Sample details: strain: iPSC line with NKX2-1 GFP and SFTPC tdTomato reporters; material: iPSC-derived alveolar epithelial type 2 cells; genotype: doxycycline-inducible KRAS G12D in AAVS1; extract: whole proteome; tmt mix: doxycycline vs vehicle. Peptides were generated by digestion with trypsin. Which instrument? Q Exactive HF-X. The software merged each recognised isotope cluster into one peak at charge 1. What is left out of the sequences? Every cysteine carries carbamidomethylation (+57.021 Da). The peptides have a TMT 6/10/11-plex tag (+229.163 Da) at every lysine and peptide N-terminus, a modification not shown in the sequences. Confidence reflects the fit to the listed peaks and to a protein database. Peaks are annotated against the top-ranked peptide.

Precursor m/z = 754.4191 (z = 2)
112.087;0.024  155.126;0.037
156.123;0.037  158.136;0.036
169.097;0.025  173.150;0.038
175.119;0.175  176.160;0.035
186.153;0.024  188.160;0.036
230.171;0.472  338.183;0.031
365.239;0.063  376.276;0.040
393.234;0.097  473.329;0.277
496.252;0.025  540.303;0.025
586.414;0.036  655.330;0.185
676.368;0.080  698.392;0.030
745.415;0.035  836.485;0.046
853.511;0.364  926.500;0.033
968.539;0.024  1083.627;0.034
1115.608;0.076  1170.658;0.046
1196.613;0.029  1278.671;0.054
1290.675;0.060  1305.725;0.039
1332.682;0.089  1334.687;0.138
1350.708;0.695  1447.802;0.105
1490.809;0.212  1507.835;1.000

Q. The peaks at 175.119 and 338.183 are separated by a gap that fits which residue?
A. Observed difference: 163.064. Matching residue: tyrosine (Y). Residue mass: 163.063.

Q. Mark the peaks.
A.
  175.119 y1 +R
  338.183 y2 +Y
  496.252 y4 +AS
  853.511 y5 +K
  968.539 y6 +D
  1115.608 y7 +F
  393.234 b1 +Y
  540.303 b2 +F
  655.330 b3 +D
  1083.627 b5 +KA
  1170.658 b6 +S
  836.485 y5-NH3
  365.239 a1
  745.415 prec-H2O++
  1507.835 prec
  112.087 Imm-R-NH3
  230.171 tag ion

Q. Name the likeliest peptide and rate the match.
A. YFDKASYR
Conf.: 99%